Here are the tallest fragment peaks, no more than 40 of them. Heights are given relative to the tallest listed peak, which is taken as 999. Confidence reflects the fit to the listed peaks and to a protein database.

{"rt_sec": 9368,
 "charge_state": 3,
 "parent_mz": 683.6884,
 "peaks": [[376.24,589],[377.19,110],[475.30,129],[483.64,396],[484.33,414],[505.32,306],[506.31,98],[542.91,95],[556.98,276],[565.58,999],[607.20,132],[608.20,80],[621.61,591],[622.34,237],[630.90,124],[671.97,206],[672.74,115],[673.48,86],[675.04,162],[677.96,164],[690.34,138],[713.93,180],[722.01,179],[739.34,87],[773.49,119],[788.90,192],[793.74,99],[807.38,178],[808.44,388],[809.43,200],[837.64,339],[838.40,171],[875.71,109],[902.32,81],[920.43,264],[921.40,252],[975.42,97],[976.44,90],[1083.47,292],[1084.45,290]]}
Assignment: LWSGYSLLYFEGQEK[+229.1629]
Confidence: high, 99%
Modifications: a TMT 6/10/11-plex tag on K15 | Elemental formula: C95[13C]4H142N19[15N]O27 | Theoretical neutral mass: 2048.0458 Da | Error: -1.2 ppm | Matched intensity: 54% | Cleavages seen: 8 of 14 | Protein: Collagen alpha-2(IV) chain (COL4A2, P08572) | Residues: 1511-1525 | Observed mass: 2048.043 Da
Annotated peaks: 376.24 y1; 377.19 y1 isotope; 483.64 y6 2+; 505.32 y2; 506.31 y2 isotope; 565.58 y7 2+; 607.20 b5; 621.61 y8 2+; 677.96 parent-H2O 3+; 690.34 y4; 722.01 y10 2+; 807.38 b7; 837.64 b14 2+; 875.71 y13 2+; 920.43 b8; 1083.47 b9

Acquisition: Species: Homo sapiens. Proteins were subjected to digestion with trypsin. Mass spectrometer Orbitrap Fusion, fragmentation CID. Low-resolution MS/MS; allow 0.5 m/z on fragment masses.